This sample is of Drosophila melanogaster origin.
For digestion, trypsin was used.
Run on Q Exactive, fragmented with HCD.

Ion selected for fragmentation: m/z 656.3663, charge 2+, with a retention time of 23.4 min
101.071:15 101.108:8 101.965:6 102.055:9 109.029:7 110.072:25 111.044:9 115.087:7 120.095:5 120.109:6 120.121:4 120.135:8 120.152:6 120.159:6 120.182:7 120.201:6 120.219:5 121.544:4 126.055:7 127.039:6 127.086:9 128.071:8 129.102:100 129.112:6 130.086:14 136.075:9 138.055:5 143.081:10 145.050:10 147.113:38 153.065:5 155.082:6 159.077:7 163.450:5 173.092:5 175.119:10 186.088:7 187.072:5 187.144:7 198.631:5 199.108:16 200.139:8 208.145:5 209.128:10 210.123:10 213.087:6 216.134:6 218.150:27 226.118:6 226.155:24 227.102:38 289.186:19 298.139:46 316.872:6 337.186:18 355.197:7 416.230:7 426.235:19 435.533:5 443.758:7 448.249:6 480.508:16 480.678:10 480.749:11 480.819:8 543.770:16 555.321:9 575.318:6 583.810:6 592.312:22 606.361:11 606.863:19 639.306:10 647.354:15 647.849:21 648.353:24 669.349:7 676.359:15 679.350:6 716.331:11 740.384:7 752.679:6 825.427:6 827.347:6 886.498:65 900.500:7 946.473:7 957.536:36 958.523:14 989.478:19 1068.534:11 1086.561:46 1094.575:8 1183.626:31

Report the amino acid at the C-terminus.
Residue: lysine (K).

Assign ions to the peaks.
101.071 = Imm-Q, 101.108 = a1, 102.055 = Imm-E, 129.102 = y1-H2O, 130.086 = y1-NH3, 147.113 = y1, 200.139 = y2-H2O, 208.145 = b2-H2O, 209.128 = b2-NH3, 218.150 = y2, 226.155 = b2, 289.186 = y3, 298.139 = internal PEA, 337.186 = b3-H2O, 355.197 = b3, 426.235 = b4, 443.758 = y9^2, 448.249 = b9^2, 575.318 = y6, 583.810 = y12-NH3^2, 592.312 = y12^2, 647.354 = prec-H2O^2, 647.849 = prec-NH3^2, 648.353 = prec-NH3^2+i, 676.359 = y7, 886.498 = y9, 957.536 = y10, 1086.561 = y11, 1094.575 = b11, 1183.626 = y12

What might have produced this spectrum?
KPEAPLTSAQAAK
Confidence: 0.99

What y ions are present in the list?
y1, y2, y3, y6, y7, y9, y10, y11 and y12.

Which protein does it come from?
RING-type E3 ubiquitin transferase (CYC4, Q7K231), residues 491 to 503.

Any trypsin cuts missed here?
The peptide contains none.